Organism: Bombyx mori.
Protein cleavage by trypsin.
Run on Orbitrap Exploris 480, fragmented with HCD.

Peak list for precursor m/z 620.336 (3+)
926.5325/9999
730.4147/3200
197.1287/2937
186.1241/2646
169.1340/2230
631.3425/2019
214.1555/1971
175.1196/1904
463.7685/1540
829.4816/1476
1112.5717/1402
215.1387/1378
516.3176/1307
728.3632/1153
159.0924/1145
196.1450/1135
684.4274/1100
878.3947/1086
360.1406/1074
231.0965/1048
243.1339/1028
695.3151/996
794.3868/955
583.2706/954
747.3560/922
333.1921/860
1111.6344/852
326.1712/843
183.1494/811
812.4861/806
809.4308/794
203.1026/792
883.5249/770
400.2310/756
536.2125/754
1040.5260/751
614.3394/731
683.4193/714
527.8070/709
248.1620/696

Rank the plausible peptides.
QLTEEFGKPVVDELVR
Est. probability: 0.99

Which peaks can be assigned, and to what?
{"internal-PV-28": 169.1340, "y1": 175.1196, "internal-GK": 186.1241, "internal-PV": 197.1287, "internal-TE-28": 203.1026, "a2": 214.1555, "internal-LT": 215.1387, "internal-TE": 231.0965, "internal-EL": 243.1339, "b3-17": 326.1712, "internal-FGK": 333.1921, "internal-TEE": 360.1406, "y8^2+": 463.7685, "y4": 516.3176, "b5-18": 583.2706, "precursor-18^3+": 614.3394, "y5": 631.3425, "b13-17^2+": 728.3632, "y6": 730.4147, "y14^2+": 809.4308, "y7": 829.4816, "y8": 926.5325, "y10": 1111.6344, "b10-17": 1112.5717}

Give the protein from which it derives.
Juvenile hormone binding protein (101736376, A0A8R2AR89), residues 205 to 220.

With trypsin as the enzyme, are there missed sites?
No.

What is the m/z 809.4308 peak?
mz=809.4308; ion=y14^2+; description=the last 14 residues (TEEFGKPVVDELVR), charge 2+

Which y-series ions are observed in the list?
y1, y4, y5, y6, y7, y8, y10 and y14.